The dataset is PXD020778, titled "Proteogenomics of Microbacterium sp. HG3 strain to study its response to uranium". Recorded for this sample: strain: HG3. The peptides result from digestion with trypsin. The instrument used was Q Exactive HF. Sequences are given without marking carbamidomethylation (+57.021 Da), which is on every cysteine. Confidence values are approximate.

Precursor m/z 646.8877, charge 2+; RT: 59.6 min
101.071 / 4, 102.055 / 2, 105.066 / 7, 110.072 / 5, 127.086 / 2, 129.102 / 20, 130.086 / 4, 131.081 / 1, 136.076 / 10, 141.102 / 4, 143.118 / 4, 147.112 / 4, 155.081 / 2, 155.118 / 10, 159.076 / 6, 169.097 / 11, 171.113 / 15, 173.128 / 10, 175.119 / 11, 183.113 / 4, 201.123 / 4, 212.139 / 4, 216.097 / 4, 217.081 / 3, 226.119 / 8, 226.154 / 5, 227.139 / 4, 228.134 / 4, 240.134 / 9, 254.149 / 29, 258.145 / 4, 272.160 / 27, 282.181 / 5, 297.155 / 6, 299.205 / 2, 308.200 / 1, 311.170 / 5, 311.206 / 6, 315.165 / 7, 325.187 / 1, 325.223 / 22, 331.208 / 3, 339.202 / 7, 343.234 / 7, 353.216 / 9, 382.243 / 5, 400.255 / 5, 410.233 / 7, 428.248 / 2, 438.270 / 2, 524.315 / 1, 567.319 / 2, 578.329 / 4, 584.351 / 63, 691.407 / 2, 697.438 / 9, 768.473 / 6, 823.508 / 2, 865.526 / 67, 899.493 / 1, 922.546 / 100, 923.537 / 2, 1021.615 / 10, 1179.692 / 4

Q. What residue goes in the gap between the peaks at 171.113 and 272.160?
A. The spacing of 101.047 matches threonine (T), whose residue mass is 101.048.

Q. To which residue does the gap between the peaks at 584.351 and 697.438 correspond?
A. Peak-to-peak difference 113.087; matches leucine or isoleucine (L/I), residue mass 113.084.

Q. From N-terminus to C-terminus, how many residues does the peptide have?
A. It has 14 residues.

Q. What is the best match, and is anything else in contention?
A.
1. IGTVGPALPGVGVR: 0.99

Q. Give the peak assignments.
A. 127.086 is internal-GP-CO, 131.081 is internal-GT-CO, 141.102 is internal-PA-CO, 143.118 is a2, 155.081 is internal-GP, 159.076 is internal-GT, 169.097 is internal-PA, 171.113 is b2, 173.128 is internal-TV-CO, 175.119 is y1, 183.113 is internal-TV-H2O, 201.123 is internal-TV, 226.119 is internal-GPA, 240.134 is internal-GTV-H2O, 254.149 is b3-H2O, 258.145 is internal-GTV, 272.160 is b3, 282.181 is internal-PAL, 311.170 is internal-PGVG, 315.165 is internal-GTVG, 325.187 is internal-VGPA, 331.208 is y3, 339.202 is internal-GPAL, 353.216 is b4-H2O, 400.255 is a5, 428.248 is b5, 567.319 is y6-NH3, 578.329 is b7-H2O, 584.351 is y6, 691.407 is b8-H2O, 697.438 is y7, 768.473 is y8, 865.526 is y9, 922.546 is y10, 1021.615 is y11, 1179.692 is y13

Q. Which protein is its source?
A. Acyl-CoA synthetase (PWF71_06360, A0AAJ5VDP3, Microbacterium maritypicum), residues 393 to 406 (not unique: other genes encoding it, 1).